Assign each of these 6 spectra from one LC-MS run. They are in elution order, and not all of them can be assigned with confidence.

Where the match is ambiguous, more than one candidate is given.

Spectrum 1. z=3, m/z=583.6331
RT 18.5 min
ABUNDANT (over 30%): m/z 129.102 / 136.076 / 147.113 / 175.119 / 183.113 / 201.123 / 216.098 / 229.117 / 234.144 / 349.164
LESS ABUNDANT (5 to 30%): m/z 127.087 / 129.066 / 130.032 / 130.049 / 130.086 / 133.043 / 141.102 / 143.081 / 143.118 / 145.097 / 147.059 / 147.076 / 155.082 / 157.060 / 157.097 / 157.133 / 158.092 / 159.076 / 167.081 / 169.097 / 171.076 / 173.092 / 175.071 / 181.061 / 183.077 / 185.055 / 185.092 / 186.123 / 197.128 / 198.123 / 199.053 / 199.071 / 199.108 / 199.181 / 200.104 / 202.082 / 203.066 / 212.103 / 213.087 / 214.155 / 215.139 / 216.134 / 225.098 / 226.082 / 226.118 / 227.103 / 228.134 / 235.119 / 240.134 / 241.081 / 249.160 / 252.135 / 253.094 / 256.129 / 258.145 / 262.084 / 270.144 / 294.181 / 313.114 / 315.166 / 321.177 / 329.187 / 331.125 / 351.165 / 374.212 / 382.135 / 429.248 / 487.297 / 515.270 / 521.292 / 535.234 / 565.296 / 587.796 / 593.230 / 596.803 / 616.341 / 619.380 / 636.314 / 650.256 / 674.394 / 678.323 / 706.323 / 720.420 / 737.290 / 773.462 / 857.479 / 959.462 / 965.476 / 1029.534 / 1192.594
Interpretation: LDSQIYGDHTSK(+57.02)ISK (confidence 0.70) or something else (confidence 0.30)
Assigned peaks: 129.102 y1-18, 136.076 imm Y, 201.123 a2, 147.113 y1, 234.144 y2, 229.117 b2, 130.086 y1-17, 313.114 int DSQ-18, 596.803 y10^2+, 331.125 int DSQ, 720.420 y6, 619.380 y5, 1192.594 y10, 1029.534 y9, 857.479 y7, 216.134 y2-18, 587.796 y10-18^2+, 429.248 y7^2+, 515.270 y9^2+

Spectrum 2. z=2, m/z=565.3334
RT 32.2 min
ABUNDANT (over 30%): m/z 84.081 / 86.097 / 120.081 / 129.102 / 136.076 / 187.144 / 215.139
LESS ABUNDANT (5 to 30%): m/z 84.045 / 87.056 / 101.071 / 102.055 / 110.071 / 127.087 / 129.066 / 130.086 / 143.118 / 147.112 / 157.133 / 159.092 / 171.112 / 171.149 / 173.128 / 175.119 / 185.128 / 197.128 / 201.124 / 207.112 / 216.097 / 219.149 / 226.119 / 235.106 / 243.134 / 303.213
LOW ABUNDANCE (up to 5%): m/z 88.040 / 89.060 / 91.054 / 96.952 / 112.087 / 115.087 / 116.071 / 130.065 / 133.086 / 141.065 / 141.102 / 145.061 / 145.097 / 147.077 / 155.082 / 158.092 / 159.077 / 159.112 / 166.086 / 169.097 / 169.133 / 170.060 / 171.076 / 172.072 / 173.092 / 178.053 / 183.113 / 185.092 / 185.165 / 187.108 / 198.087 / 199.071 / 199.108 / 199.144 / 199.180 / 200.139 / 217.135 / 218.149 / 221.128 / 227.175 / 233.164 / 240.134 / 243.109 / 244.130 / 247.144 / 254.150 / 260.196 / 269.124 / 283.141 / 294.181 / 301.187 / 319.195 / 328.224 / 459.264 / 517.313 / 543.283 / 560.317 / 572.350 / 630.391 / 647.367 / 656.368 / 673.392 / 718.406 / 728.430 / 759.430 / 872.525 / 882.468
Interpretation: TLLEIGNAK(+43.01)K (confidence 0.50) or something else (confidence 0.50)
Assigned peaks: 86.097 imm L/I, 187.144 a2, 84.081 imm K-17, 129.102 y1-18, 215.139 b2, 84.045 imm E-18, 102.055 imm E, 147.112 y1, 130.086 y1-17, 197.128 b2-18, 87.056 imm N, 560.317 y5, 243.109 int GNA, 543.283 y5-17, 673.392 y6, 656.368 y6-17, 301.187 y2-17, 328.224 b3

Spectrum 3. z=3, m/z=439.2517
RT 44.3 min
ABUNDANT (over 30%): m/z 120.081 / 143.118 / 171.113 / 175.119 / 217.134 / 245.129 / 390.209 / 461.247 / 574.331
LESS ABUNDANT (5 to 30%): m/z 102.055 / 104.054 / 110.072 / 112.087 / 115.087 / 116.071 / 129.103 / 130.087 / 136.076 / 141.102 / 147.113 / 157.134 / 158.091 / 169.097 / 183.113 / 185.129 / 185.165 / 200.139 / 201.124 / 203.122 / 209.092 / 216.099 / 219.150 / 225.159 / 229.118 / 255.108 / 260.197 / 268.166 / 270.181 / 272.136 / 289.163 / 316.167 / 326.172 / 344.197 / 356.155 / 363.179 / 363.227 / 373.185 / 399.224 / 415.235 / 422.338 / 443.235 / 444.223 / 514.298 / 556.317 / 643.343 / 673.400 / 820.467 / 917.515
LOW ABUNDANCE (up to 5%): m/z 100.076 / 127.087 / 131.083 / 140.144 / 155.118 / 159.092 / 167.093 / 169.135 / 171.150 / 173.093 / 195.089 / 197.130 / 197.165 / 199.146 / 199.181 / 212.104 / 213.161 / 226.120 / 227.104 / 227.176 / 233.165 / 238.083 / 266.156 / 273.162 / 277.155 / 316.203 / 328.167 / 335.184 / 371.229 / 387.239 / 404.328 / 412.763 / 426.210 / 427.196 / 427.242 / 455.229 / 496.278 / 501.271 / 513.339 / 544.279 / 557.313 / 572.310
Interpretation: AVVEPFVIATNR (confidence 0.99)
Assigned peaks: 120.081 imm F, 461.247 y4, 143.118 a2, 574.331 y5, 245.129 int PF, 217.134 int PF-28, 175.119 y1, 171.113 b2, 390.209 y3, 673.400 y6, 344.197 int PFV, 272.136 y2-17, 229.118 int VE, 157.134 int IA-28, 270.181 b3, 201.124 int VE-28, 326.172 int VEP, 443.235 y4-18, 158.091 y1-17, 289.163 y2, 185.129 int IA, 102.055 imm E, 373.185 y3-17, 185.165 int VI-28, 444.223 y4-17, 820.467 y7, 399.224 b4, 112.087 imm R-17, 917.515 y8, 643.343 b6, 216.099 int TN, 209.092 int EP-18, 556.317 y5-18, 496.278 b5, 199.146 int VV, 227.104 int EP, 371.229 a4, 173.093 int AT, 213.161 int VI, 171.150 int VV-28

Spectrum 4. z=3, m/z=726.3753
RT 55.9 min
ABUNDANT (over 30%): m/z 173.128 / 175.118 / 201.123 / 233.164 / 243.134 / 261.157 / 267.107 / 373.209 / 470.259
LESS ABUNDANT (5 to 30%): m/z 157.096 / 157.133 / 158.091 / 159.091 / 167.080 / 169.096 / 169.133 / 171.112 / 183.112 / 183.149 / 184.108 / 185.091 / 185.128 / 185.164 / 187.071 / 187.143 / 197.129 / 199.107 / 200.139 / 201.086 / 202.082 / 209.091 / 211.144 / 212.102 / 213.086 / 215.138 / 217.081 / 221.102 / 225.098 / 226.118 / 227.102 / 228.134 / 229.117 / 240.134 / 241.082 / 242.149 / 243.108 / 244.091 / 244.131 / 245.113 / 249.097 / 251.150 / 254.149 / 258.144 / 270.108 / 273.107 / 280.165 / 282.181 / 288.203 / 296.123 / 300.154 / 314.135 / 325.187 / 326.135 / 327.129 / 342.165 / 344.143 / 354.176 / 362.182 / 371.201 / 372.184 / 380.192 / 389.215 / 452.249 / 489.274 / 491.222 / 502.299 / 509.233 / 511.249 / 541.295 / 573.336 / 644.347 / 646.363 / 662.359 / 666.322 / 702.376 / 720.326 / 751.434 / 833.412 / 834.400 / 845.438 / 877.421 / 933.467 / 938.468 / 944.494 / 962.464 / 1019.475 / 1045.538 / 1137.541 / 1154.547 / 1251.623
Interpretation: EHLEPNLEGLTVE(+14.02)EAIQNK (confidence 0.85) or something else (confidence 0.15)
Assigned peaks: 261.157 y2, 267.107 b2, 509.233 b4, 372.184 y3-17, 249.097 b2-18, 380.192 b3, 389.215 y3, 845.438 y7, 1019.475 b9, 833.412 b7, 491.222 b4-18, 344.143 int E(+14.02)EA, 720.326 b6, 371.201 y3-18, 1045.538 y9, 502.299 y4, 325.187 int PNL, 573.336 y5, 944.494 y8, 962.464 b8, 244.131 y2-17, 362.182 b3-18, 326.135 int E(+14.02)EA-18, 511.249 int PNLEG, 702.376 y6, 300.154 int LEG

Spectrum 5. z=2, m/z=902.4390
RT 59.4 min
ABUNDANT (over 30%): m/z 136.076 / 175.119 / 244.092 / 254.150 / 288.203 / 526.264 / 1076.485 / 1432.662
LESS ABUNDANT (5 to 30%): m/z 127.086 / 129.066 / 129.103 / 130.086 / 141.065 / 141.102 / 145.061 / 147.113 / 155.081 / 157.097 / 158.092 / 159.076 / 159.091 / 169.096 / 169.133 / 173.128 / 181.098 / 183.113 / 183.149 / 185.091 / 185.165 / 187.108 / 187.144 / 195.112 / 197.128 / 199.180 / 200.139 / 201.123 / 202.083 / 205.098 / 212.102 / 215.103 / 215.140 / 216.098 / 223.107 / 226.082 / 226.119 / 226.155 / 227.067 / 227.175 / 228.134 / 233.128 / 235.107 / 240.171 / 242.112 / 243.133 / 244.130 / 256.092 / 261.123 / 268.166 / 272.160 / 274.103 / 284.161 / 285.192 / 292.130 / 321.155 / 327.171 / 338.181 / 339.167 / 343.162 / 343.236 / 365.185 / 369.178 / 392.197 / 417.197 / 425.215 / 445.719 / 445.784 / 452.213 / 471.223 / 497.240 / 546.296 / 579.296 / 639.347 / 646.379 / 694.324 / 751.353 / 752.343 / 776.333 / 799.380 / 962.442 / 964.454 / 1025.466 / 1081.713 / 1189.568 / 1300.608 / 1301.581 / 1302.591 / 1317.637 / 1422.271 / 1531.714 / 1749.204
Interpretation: GTIVDQLNYC(+57.02)ITSYR picked at isotope +1 (confidence 0.99)
Assigned peaks: 254.150 b3-18, 175.119 y1, 136.076 imm Y, 1076.485 y8, 1432.662 y11, 526.264 y4, 244.092 int DQ, 962.442 y7, 1189.568 y9, 272.160 b3, 197.128 int TI-18, 1317.637 y10, 215.140 int TI, 187.144 int TI-28, 158.092 y1-17, 799.380 y6, 639.347 y5, 425.215 y3, 1531.714 y12, 159.076 b2, 338.181 y2, 187.108 int VD-28, 321.155 y2-17, 1300.608 y10-17, 141.065 b2-18, 228.134 int LN, 216.098 int DQ-28, 343.162 int VDQ, 200.139 int LN-28, 215.103 int VD, 471.223 int DQLN

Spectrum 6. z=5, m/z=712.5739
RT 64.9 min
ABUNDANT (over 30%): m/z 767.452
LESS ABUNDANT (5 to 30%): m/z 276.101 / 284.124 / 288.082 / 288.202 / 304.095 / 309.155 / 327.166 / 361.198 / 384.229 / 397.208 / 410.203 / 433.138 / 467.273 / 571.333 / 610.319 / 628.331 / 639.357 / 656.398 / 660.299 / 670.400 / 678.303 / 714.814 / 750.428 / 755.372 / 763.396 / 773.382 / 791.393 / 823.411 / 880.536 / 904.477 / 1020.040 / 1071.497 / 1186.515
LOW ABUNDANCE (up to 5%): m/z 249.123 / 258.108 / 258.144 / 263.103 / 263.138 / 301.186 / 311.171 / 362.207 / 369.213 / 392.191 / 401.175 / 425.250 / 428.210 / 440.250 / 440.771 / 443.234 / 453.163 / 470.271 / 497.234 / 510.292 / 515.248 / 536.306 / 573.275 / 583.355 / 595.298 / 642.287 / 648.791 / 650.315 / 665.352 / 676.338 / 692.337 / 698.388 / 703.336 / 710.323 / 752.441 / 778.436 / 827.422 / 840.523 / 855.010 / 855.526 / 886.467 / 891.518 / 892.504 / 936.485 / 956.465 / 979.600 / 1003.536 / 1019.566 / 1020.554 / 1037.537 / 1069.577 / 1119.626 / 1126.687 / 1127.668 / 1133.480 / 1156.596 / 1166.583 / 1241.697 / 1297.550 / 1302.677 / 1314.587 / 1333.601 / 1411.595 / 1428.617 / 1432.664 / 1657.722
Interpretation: IPAGTTSYLVNQDDEEDLRVVDFVIPVNRPGK picked at isotope +2 (confidence 0.90)
Assigned peaks: 767.452 y7, 384.229 y7^2+, 791.393 b8, 880.536 y8, 773.382 b8-18, 904.477 b9, 571.333 y5, 610.319 b7-18, 670.400 y6, 467.273 int PVNR, 763.396 a8, 327.166 int PAGT, 750.428 y7-17, 628.331 b7, 301.186 y3, 855.010 y15^2+, 886.467 b9-18, 263.103 int DF, 1156.596 y20^2+, 470.271 int RVVD, 428.210 int PAGTT, 440.250 b5, 979.600 y9, 1003.536 b10, 440.771 y8^2+, 515.248 int PAGTTS, 311.171 int PVN, 1241.697 y11

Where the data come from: The digest was prepared with trypsin. The experiment used HCD for fragmentation.